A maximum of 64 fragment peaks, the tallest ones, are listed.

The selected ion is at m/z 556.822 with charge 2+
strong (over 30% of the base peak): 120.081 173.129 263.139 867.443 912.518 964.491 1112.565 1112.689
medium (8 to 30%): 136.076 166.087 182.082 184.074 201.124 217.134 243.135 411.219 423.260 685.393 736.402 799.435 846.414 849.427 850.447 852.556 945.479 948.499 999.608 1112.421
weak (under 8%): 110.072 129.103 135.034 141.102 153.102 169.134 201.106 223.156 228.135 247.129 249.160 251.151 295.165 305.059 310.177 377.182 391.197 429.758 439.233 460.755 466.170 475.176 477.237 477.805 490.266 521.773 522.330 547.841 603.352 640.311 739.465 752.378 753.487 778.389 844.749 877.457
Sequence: SILNYVIYK
Confidence in the match: 99%
Modified residues: none; Calculated monoisotopic mass: 1111.6277 Da; Share of listed intensity explained: 29%; Bond coverage: 6 of 8; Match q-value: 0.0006; Species: Homo sapiens; Observed mass: 1111.629 Da
Annotation:
y2: 310.177
y3: 423.260
y4: 522.330
y5: 685.393
y6: 799.435
y7: 912.518
b2: 201.124
y1-18: 129.103
a2: 173.129
int(NYV): 377.182
int(LNY): 391.197
int(LNYV): 490.266
imm. Y: 136.076

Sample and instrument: Biological source: Homo sapiens. Experimental condition: material: primary tumor tissue (colon); clinical group: colorectal adenocarcinoma; extract: HLA class I peptides (W6/32 immunoprecipitation). The experiment did not involve protease digestion of the sample. Analysis was carried out on Orbitrap Ascend.